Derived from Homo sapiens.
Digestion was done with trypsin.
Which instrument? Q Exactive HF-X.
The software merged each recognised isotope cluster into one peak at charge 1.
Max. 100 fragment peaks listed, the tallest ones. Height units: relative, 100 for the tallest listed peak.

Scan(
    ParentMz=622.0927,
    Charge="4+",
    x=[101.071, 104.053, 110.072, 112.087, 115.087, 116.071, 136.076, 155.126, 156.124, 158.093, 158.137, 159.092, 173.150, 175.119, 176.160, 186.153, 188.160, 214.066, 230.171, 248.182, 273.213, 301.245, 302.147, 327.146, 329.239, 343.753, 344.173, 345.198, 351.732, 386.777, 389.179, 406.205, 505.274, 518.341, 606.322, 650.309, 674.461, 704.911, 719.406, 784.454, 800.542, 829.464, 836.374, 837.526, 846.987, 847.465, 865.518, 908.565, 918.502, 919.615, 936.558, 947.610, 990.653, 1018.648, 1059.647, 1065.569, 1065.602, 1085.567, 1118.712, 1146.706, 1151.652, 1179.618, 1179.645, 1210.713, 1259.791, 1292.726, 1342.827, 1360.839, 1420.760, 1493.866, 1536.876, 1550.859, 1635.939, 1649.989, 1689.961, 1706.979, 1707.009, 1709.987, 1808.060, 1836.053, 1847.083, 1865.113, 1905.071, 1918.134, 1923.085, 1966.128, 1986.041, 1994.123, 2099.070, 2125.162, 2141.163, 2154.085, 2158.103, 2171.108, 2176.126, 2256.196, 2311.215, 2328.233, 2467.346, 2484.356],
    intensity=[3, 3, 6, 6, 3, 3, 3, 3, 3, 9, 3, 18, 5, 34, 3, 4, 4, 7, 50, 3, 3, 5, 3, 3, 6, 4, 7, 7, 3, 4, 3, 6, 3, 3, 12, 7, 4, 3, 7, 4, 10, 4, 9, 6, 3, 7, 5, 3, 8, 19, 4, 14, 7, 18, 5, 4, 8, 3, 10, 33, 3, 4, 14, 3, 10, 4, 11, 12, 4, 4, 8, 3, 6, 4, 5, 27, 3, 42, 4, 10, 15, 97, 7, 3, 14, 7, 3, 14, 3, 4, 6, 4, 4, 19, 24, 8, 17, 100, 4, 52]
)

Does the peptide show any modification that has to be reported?
Yes, report a TMT 6/10/11-plex tag on the N-terminus, a TMT 6/10/11-plex tag on K2 and a TMT 6/10/11-plex tag on K8.

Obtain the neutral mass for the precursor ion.
2484.342 Da, obtained as 4 × (m/z − 1.00728).

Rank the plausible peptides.
(+229.16)-DK(+229.16)YAENLK(+229.16)GESAMWR, almost certain

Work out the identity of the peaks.
104.053 imm M; 112.087 imm R-17; 136.076 imm Y; 158.093 y1-17; 159.092 imm W; 175.119 y1; 230.171 whole tag; 344.173 y2-17; 345.198 b1; 351.732 b2^2+; 650.309 y5; 674.461 a2; 836.374 y7; 837.526 a3; 865.518 b3; 908.565 a4; 936.558 b4; 1065.602 b5; 1151.652 a6; 1179.645 b6; 1292.726 b7; 1420.760 y10; 1649.989 b8; 1707.009 b9; 1808.060 a10; 1836.053 b10; 1905.071 b11-18; 1923.085 b11; 1966.128 a12; 1994.123 b12; 2125.162 b13; 2141.163 y14

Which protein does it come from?
Golgin subfamily A member 2 (GOLGA2, Q08379), residues 394 to 408.

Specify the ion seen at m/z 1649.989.
m/z 1649.989 = b8; the first 8 residues (DKYAENLK), charge 1+.

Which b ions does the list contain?
b1, b2, b3, b4, b5, b6, b7, b8, b9, b10, b11, b12 and b13.

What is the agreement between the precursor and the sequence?
The theoretical value, m/z 622.0924, yields a relative error of +0.5 ppm.